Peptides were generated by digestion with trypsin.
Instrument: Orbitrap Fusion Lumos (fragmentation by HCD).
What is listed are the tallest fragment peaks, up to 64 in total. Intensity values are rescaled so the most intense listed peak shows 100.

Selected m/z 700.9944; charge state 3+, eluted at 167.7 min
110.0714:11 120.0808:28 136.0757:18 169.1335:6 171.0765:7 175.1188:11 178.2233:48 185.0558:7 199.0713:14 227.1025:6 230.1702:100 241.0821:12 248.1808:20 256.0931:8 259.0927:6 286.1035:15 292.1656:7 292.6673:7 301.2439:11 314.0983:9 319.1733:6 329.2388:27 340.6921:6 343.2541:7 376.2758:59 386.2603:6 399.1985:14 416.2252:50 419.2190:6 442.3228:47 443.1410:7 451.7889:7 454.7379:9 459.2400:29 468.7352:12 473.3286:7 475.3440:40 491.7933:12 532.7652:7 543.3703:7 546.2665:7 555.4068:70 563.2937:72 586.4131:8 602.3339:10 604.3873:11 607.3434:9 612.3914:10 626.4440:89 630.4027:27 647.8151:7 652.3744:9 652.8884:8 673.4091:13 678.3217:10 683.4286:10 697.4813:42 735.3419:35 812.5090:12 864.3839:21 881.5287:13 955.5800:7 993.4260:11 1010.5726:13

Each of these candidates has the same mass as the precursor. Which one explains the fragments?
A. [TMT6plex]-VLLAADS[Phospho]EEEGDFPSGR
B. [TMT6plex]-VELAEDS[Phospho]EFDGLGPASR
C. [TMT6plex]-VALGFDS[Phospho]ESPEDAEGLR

The peptide is [TMT6plex]-VLLAADS[Phospho]EEEGDFPSGR (A).

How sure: very high, 99%
Assigned peaks: {"230.1702": "cleaved tag", "626.4440": "b4", "563.2937": "y5", "555.4068": "b3", "416.2252": "y4", "442.3228": "b2", "697.4813": "b5", "735.3419": "y7", "120.0808": "imm F", "329.2388": "b1", "864.3839": "y8", "399.1985": "y4-NH3", "881.5287": "b7-H3PO4", "1010.5726": "b8-H3PO4", "812.5090": "b6", "241.0821": "internal-EE-H2O", "175.1188": "y1", "993.4260": "y9", "301.2439": "a1", "678.3217": "y6", "546.2665": "y5-NH3", "259.0927": "internal-EE", "319.1733": "y3"}